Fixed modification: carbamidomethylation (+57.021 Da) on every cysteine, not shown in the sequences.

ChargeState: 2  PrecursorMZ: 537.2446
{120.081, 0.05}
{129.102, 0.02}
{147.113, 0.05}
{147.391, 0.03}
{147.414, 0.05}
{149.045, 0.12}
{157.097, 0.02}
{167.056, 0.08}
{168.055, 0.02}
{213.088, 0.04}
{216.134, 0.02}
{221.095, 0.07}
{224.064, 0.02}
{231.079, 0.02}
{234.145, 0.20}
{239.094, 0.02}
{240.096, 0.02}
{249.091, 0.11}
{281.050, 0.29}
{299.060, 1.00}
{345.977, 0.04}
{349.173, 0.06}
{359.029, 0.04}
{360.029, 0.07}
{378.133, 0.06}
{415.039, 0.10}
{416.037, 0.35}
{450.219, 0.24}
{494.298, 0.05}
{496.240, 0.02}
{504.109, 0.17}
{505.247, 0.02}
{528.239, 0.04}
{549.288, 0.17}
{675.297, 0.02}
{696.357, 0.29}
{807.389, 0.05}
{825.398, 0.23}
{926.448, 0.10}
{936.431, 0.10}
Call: M(+15.99)TEFVTDSK, probability 99%
Mods: oxidation on M1 | Explained intensity: 40% | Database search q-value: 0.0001 | Protein's organism: Trichoplusia ni | Stretches of unproven order: none
Peak identities:
ion	m/z
imm(F)	120.081
y1-18	129.102
y1	147.113
y2-18	216.134
a2	221.095
b2-18	231.079
y2	234.145
b2	249.091
y3	349.173
b3	378.133
y4	450.219
parent-64^2	505.247
parent-18^2	528.239
y5	549.288
y6	696.357
y7-18	807.389
y7	825.398
y8	926.448

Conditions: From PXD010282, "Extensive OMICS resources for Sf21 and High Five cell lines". The study covers Spodoptera frugiperda and Trichoplusia ni. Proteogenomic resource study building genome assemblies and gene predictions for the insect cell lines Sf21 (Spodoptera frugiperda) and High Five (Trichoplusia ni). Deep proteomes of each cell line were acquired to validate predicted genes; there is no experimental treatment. Sample details: strain: High Five; material: cells; extract: tryptic peptides, high pH reversed-phase prefractionated; method: MaxQuant Andromeda peak list, HCD FTMS. The digest was prepared with trypsin. The peak lists were processed by MaxQuant, which moves fragments of known charge to their 1+ m/z.